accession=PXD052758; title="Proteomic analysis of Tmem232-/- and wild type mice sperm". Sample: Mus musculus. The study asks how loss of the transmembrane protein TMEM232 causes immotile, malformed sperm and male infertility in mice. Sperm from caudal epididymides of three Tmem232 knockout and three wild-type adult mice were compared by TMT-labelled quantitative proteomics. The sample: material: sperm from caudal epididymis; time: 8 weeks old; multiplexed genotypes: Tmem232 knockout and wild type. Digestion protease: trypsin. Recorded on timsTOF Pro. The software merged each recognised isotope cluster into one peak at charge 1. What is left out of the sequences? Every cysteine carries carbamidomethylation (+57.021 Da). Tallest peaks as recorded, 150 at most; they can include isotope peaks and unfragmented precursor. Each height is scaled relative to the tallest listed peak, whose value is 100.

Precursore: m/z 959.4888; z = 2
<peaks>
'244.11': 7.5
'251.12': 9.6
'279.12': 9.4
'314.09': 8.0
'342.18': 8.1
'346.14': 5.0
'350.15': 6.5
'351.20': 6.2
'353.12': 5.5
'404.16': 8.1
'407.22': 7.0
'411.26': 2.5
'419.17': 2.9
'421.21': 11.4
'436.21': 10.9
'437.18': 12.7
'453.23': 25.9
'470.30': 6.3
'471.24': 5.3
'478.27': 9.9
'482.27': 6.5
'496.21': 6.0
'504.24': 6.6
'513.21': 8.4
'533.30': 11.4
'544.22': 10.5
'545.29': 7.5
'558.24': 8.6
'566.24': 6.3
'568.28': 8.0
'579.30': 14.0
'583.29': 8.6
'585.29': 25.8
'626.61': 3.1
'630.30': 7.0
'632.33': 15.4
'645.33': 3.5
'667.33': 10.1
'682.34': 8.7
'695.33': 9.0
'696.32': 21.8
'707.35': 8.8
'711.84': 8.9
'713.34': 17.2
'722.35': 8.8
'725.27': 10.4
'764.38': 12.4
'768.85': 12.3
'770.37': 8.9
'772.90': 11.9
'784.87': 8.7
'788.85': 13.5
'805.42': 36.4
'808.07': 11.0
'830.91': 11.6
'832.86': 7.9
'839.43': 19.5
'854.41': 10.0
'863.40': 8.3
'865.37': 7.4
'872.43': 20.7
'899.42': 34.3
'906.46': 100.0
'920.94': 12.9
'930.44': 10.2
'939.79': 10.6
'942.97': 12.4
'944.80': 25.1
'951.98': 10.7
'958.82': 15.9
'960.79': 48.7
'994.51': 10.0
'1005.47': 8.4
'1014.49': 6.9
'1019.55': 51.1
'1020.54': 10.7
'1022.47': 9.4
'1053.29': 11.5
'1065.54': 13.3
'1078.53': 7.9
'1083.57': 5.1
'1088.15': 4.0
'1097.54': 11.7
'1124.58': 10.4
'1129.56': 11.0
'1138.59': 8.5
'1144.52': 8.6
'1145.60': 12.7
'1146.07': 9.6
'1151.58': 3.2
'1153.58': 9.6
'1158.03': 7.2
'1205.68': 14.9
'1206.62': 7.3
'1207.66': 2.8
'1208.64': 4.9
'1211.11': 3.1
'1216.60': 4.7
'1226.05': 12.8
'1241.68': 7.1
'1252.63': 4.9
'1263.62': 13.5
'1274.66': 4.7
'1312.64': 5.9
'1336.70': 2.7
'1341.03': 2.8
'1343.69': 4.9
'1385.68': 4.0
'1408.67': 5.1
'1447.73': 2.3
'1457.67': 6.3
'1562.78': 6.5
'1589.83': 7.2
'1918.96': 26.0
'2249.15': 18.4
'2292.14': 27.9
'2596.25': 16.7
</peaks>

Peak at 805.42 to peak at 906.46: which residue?
For a gap of 101.04, the match is threonine (T), with residue mass 101.05.

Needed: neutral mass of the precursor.
1916.963 Da [(m/z − 1.00728) × 2].

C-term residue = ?
Arginine, written R.

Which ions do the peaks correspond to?
533.30 y5, 805.42 y8 +GNT, 906.46 y9 +T, 1019.55 y10 +L, 1447.73 y13 +NQW, 471.24 b4, 585.29 b5 +N, 713.34 b6 +Q, 899.42 b7 +W, 453.23 b4-H2O, 695.33 b6-H2O, 696.32 b6-NH3

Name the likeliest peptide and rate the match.
ELLDNQWLTGNTLSSAR
P(correct): 99%

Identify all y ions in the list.
y5, y8, y9, y10 and y13.

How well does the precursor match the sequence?
Calculated m/z: 959.4869; error: +2.0 ppm.

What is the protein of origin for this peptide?
Serine/threonine-protein kinase 33 (Stk33, Q924X7), residues 370 to 386.

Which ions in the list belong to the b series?
b4, b5, b6 and b7.